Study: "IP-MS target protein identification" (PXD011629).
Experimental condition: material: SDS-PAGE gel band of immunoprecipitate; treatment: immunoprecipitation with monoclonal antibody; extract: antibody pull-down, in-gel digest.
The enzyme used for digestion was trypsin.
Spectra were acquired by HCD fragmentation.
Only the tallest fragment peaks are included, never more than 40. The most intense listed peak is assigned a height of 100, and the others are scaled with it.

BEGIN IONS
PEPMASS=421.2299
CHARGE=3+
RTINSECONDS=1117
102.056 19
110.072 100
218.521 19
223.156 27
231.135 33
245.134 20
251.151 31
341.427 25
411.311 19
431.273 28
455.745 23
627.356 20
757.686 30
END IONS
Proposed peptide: HLTHENVQRK [0.90]
PTMs: none; Monoisotopic mass: 1260.6687 Da; Taxon: Homo sapiens
Matched peaks:
- 102.06: Imm-E
- 110.07: Imm-H
- 223.16: a2
- 245.13: b4++
- 251.15: b2
- 431.27: y3
- 455.75: y7++
- 627.36: y5-NH3